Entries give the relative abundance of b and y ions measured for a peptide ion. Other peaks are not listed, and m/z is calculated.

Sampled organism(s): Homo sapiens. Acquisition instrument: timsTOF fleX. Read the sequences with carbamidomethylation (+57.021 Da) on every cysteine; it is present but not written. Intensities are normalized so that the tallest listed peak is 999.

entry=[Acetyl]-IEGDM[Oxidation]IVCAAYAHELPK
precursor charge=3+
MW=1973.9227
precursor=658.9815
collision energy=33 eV
(1371.709, 57) y12
(1258.625, 258) y11
(1159.556, 637) y10
(999.526, 735) y9
(976.411, 574) b8
(928.489, 775) y8
(866.389, 522) b15 2+
(857.452, 545) y7
(817.389, 362) y14 2+
(816.381, 63) b7
(809.847, 706) b14 2+
(717.312, 586) b6
(694.388, 999) y6
(686.358, 270) y12 2+
(629.816, 494) y11 2+
(623.351, 833) y5
(604.228, 299) b5
(580.282, 781) y10 2+
(500.267, 539) y9 2+
(486.292, 138) y4
(464.748, 448) y8 2+
(429.229, 643) y7 2+
(244.166, 190) y2
$$$$

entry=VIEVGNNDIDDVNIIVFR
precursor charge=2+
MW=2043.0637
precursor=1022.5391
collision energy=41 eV
(1510.738, 508) b14
(1432.743, 580) y12
(1318.700, 348) y11
(1283.611, 562) b12
(1090.589, 214) y9
(975.562, 696) y8
(954.489, 205) b9
(841.405, 455) b8
(761.467, 999) y6
(726.378, 419) b7
(612.335, 678) b6
(534.340, 518) y4
(498.292, 500) b5
(441.271, 758) b4
(421.256, 687) y3
(342.202, 606) b3
(322.187, 696) y2
$$$$

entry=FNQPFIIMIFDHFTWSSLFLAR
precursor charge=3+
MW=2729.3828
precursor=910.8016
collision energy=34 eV
(1235.143, 260) y20 2+
(1227.652, 375) y10
(1171.114, 399) y19 2+
(992.511, 370) y16 2+
(935.969, 150) y15 2+
(876.434, 629) b14 2+
(870.449, 364) y14 2+
(813.907, 497) y13 2+
(793.457, 329) y7
(747.382, 347) b6
(634.298, 300) b5
(390.177, 999) b3
$$$$

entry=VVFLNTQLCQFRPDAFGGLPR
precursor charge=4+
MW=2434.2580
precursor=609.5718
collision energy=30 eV
(1203.619, 83) b10
(1045.534, 250) y18 2+
(988.992, 413) y17 2+
(931.970, 297) y16 2+
(929.484, 210) y9
(915.530, 308) b8
(895.456, 619) b15 2+
(881.446, 123) y15 2+
(817.417, 496) y14 2+
(802.446, 166) b7
(802.424, 185) b13 2+
(760.875, 999) y13 2+
(753.898, 337) b12 2+
(717.404, 315) y7
(680.860, 699) y12 2+
(674.387, 445) b6
(646.367, 300) y6
(616.830, 159) y11 2+
(573.340, 319) b5
(543.296, 261) y10 2+
(499.299, 644) y5
(465.246, 478) y9 2+
(459.297, 442) b4
(442.277, 282) y4
(346.213, 470) b3
$$$$

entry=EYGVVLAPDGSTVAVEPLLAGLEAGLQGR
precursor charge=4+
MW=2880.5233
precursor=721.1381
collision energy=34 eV
(1458.747, 34) b15
(1423.790, 225) y14
(1359.679, 132) b14
(1294.748, 81) y13
(1288.642, 88) b13
(1197.695, 163) y12
(1189.573, 75) b12
(1167.637, 163) y24 2+
(1111.095, 210) y23 2+
(1088.526, 457) b11
(1084.611, 141) y11
(1075.576, 250) y22 2+
(1001.494, 166) b10
(971.527, 323) y10
(944.472, 326) b9
(900.490, 582) y9
(843.468, 307) y8
(829.445, 128) b8
(797.452, 141) y16 2+
(761.933, 216) y15 2+
(732.393, 811) b7
(730.384, 999) y7
(712.399, 357) y14 2+
(661.356, 426) b6
(647.878, 877) y13 2+
(601.342, 761) y6
(548.271, 457) b5
(542.809, 536) y11 2+
(530.305, 276) y5
(486.267, 291) y10 2+
(473.283, 269) y4
(450.749, 69) y9 2+
(449.203, 429) b4
(360.199, 348) y3
(350.135, 291) b3
(293.113, 232) b2
$$$$